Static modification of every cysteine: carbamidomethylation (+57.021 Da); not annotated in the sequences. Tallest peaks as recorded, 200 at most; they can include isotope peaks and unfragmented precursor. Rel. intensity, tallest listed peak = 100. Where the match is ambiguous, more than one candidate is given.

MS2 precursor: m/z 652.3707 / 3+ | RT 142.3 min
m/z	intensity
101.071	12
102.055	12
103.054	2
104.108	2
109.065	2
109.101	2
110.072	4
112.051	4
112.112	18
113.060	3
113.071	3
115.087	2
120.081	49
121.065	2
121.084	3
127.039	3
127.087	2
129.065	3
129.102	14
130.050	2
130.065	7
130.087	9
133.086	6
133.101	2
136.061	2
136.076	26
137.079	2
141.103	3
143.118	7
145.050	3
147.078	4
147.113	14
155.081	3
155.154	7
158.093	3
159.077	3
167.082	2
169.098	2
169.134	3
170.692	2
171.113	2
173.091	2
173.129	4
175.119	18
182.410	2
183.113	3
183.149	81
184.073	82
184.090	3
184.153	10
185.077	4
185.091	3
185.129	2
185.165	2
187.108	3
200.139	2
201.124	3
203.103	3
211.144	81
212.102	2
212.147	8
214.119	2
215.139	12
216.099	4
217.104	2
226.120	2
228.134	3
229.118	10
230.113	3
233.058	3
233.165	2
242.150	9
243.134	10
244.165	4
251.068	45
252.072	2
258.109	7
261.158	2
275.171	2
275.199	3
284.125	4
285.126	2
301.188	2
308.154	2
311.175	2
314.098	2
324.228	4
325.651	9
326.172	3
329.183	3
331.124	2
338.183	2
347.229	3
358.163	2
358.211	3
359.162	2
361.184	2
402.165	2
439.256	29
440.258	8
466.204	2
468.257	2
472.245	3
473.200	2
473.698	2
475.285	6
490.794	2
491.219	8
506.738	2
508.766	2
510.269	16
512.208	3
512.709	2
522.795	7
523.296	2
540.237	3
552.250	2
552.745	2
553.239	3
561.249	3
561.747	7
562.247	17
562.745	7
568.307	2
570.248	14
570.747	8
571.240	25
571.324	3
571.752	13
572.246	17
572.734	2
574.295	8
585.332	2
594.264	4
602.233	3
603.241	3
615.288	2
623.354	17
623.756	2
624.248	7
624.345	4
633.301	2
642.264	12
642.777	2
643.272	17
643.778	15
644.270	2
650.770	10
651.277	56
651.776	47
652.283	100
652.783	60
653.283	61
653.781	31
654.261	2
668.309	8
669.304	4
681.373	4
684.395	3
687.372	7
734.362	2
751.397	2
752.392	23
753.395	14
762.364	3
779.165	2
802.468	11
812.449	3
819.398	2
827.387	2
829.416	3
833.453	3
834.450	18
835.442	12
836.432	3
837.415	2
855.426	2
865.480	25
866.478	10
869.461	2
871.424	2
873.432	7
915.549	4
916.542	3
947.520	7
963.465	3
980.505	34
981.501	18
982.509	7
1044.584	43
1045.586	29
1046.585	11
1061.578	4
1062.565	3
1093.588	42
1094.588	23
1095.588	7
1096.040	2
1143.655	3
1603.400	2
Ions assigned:
y1 +R 175.119
y3 +GE 361.184
y5 +NV 574.295
y6 +I 687.372
y7 +F 834.450
y9 +PL 1044.584
y9++ 522.795
y10 +V 1143.655
b2 +LE 243.134
b5 +TGA 472.245
b7 +VI 684.395
b8 +Q 812.449
y1-NH3 158.093
b3-H2O 326.172
a2 215.139
imm Q 101.071
imm E 102.055
imm F 120.081
imm F M+1 121.084
y9++ M+1 523.296
y9 M+1 1045.586
y9 M+2 1046.585
Rank 1: LETGAVIQVPLFINVGER
Certainty: 99%
PTMs: none; Molecular formula: C89H147N23O26; Intensity explained: 14%; Bond coverage: 10 of 17; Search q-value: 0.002

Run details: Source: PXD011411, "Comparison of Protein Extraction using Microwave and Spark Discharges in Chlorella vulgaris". Species: Chlorella vulgaris. Recorded for this sample: material: whole cells; treatment: spark discharge; extract: pellet; time: directly processed. Digestion: trypsin. Fragmentation was carried out by HCD, with Q Exactive as the instrument.